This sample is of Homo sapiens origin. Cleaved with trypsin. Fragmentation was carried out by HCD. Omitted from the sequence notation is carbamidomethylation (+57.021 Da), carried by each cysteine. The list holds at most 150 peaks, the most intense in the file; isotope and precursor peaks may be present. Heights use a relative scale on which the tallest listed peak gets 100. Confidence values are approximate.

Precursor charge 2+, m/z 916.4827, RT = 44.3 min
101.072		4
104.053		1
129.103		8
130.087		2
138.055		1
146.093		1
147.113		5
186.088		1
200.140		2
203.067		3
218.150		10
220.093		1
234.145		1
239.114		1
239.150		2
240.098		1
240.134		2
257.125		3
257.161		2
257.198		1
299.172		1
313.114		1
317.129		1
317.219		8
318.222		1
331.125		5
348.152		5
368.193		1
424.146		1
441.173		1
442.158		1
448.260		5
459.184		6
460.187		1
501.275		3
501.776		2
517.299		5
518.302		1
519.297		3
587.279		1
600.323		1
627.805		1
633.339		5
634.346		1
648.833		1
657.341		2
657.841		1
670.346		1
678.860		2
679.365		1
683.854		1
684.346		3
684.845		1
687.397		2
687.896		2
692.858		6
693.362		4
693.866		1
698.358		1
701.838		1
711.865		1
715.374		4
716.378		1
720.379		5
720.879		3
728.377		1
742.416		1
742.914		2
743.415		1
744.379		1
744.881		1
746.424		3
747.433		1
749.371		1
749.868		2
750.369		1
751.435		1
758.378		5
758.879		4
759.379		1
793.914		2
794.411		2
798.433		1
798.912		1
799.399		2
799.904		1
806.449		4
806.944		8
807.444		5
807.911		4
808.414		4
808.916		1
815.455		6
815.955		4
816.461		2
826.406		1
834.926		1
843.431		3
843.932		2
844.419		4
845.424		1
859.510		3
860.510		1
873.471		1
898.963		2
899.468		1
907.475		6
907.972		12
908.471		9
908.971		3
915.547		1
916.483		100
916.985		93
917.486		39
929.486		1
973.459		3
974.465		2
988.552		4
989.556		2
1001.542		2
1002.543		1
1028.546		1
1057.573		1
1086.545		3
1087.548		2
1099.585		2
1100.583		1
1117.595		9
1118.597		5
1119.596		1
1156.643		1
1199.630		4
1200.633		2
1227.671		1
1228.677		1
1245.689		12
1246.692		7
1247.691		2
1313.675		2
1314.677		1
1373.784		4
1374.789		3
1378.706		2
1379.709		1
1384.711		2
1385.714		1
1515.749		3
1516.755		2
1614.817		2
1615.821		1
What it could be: {"SDQQKKEELLNAMVAK": "firm, 99%"}
Modifications: none
Elemental formula: C77H134N22O27S
Theoretical neutral mass: 1830.9509 Da
Precursor error: -0.1 ppm
Backbone bonds with an ion: 14 of 15
Protein match: Coronin-7 (CORO7, P57737)
Residues: 888-903
Identified fragments: 916.483 [parent++], 916.985 [parent++ 13C], 917.486 [parent++ 13C2], 907.972 [parent-NH3++], 1245.689 [y11], 218.150 [y2], 1117.595 [y10], 908.471 [parent-NH3++ 13C], 317.219 [y3], 129.103 [y1-H2O], 806.944 [y14-NH3++], 1246.692 [y11 13C], 459.184 [b4], 692.858 [b12++], 815.455 [y14++], 907.475 [parent-H2O++], 331.125 [b3], 147.113 [y1], 807.444 [y14-NH3++ 13C], 1118.597 [y10 13C], 448.260 [y4], 633.339 [y6], 758.378 [b13++], 807.911 [b14++], 101.072 [imm Q], 1373.784 [y12], 815.955 [y14++ 13C], 988.552 [y9], 808.414 [b14++ 13C], 693.362 [b12++ 13C], 844.419 [b7], 806.449 [y14-H2O++], 1199.630 [b10], 715.374 [b6], 758.879 [b13++ 13C], 684.346 [b12-NH3++], 908.971 [parent-NH3++ 13C2], 973.459 [b8], 746.424 [y7], 519.297 [y5], 257.125 [internal-QQ], 859.510 [y8], 203.067 [b2], 1086.545 [b9], 843.431 [b15++], 1374.789 [y12 13C], 1515.749 [b13], 843.932 [b15++ 13C], 742.914 [y13-NH3++], 749.868 [b13-NH3++], 1384.711 [b12], 1200.633 [b10 13C], 1247.691 [y11 13C2], 687.397 [y12++], 130.087 [y1-NH3], 989.556 [y9 13C], 657.341 [b11++], 257.161 [internal-QK], 1313.675 [b11], 1516.755 [b13 13C], 687.896 [y12++ 13C], 816.461 [y14++ 13C2], 799.399 [b14-NH3++], 1087.548 [b9 13C], 1099.585 [y10-H2O], 974.465 [b8 13C], 1614.817 [b14], 200.140 [y2-H2O], 317.129 [internal-NAM], 1615.821 [b14 13C], 684.845 [b12-NH3++ 13C], 742.416 [y13-H2O++], 257.198 [internal-KK], 1119.596 [y10 13C2], 1314.677 [b11 13C], 716.378 [b6 13C], 750.369 [b13-NH3++ 13C], 1385.714 [b12 13C], 587.279 [b5], 442.158 [b4-NH3], 799.904 [b14-NH3++ 13C], 808.916 [b14++ 13C2], 683.854 [b12-H2O++], 460.187 [b4 13C], 747.433 [y7 13C], 743.415 [y13-NH3++ 13C], 759.379 [b13++ 13C2], 826.406 [b7-H2O], 104.053 [imm M], 845.424 [b7 13C], 634.346 [y6 13C], 441.173 [b4-H2O], 1228.677 [y11-H2O 13C], 318.222 [y3 13C], 1100.583 [y10-H2O 13C], 693.866 [b12++ 13C2], 299.172 [internal-LNA], 186.088 [internal-NA], 749.371 [b13-H2O++], 834.926 [b15-NH3++], 860.510 [y8 13C], 1227.671 [y11-H2O], 313.114 [b3-H2O], 657.841 [b11++ 13C], 798.912 [b14-H2O++], 600.323 [b10++]